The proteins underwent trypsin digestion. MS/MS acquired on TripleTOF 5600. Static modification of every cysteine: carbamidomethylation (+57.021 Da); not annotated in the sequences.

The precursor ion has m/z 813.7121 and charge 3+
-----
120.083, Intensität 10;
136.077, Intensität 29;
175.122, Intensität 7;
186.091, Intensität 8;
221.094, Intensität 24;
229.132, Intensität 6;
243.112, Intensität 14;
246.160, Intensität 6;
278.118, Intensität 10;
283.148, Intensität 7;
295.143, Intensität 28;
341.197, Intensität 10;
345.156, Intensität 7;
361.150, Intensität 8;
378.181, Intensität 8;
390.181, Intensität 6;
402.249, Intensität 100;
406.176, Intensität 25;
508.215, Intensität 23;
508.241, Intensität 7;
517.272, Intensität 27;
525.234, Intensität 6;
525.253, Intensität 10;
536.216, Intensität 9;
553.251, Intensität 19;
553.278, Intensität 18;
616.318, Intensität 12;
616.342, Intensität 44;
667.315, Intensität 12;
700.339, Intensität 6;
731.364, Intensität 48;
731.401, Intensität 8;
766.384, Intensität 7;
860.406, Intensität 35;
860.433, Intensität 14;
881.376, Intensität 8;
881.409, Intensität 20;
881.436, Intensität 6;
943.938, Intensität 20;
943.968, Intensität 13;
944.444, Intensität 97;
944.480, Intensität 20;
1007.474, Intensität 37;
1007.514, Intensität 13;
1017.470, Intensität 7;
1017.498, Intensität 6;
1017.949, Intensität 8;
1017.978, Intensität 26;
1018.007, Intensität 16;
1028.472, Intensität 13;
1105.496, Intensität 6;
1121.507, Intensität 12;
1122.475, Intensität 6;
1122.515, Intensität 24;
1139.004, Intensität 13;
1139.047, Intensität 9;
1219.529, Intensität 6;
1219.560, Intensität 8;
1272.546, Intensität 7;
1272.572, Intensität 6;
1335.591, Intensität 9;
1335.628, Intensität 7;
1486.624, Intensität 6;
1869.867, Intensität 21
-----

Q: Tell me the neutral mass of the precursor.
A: 2438.114 Da, which is the difference m/z − 1.00728 multiplied by 3.

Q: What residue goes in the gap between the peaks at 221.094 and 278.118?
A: The observed gap, 57.024, agrees with the residue mass of glycine (G), 57.021.

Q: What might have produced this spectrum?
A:
1) YGGQFPSRPDNVNFEDVDGVAR [very high]

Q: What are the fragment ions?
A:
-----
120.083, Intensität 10 Imm-F;
136.077, Intensität 29 Imm-Y;
175.122, Intensität 7 y1;
186.091, Intensität 8 unassigned;
221.094, Intensität 24 b2;
229.132, Intensität 6 y2-NH3;
243.112, Intensität 14 int GGQ;
246.160, Intensität 6 y2;
278.118, Intensität 10 b3;
283.148, Intensität 7 unassigned;
295.143, Intensität 28 unassigned;
341.197, Intensität 10 int PSR;
345.156, Intensität 7 unassigned;
361.150, Intensität 8 unassigned;
378.181, Intensität 8 a4;
390.181, Intensität 6 int GGQF;
402.249, Intensität 100 y4;
406.176, Intensität 25 b4;
508.215, Intensität 23 unassigned;
508.241, Intensität 7 unassigned;
517.272, Intensität 27 y5;
525.234, Intensität 6 unassigned;
525.253, Intensität 10 a5;
536.216, Intensität 9 b5-NH3;
553.251, Intensität 19 b5;
553.278, Intensität 18 int PSRPD;
616.318, Intensität 12 unassigned;
616.342, Intensität 44 y6;
667.315, Intensität 12 unassigned;
700.339, Intensität 6 unassigned;
731.364, Intensität 48 y7;
731.401, Intensität 8 unassigned;
766.384, Intensität 7 unassigned;
860.406, Intensität 35 y8;
860.433, Intensität 14 unassigned;
881.376, Intensität 8 unassigned;
881.409, Intensität 20 unassigned;
881.436, Intensität 6 unassigned;
943.938, Intensität 20 unassigned;
943.968, Intensität 13 y17²⁺;
944.444, Intensität 97 unassigned;
944.480, Intensität 20 unassigned;
1007.474, Intensität 37 y9;
1007.514, Intensität 13 unassigned;
1017.470, Intensität 7 unassigned;
1017.498, Intensität 6 y18²⁺;
1017.949, Intensität 8 unassigned;
1017.978, Intensität 26 unassigned;
1018.007, Intensität 16 unassigned;
1028.472, Intensität 13 unassigned;
1105.496, Intensität 6 b10;
1121.507, Intensität 12 y10;
1122.475, Intensität 6 unassigned;
1122.515, Intensität 24 unassigned;
1139.004, Intensität 13 unassigned;
1139.047, Intensität 9 unassigned;
1219.529, Intensität 6 unassigned;
1219.560, Intensität 8 b11;
1272.546, Intensität 7 unassigned;
1272.572, Intensität 6 unassigned;
1335.591, Intensität 9 unassigned;
1335.628, Intensität 7 unassigned;
1486.624, Intensität 6 unassigned;
1869.867, Intensität 21 y17-NH3
-----

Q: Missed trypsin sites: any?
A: No, none.

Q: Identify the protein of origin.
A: Hemocyanin (A0A088MK65), residues 281 to 302 (not unique: other genes encoding it, 3).

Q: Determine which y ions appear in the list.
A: y1, y2, y4, y5, y6, y7, y8, y9, y10, y17 and y18.

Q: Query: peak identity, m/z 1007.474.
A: Peak at m/z 1007.474, assigned y9: the last 9 residues (FEDVDGVAR), charge 1+.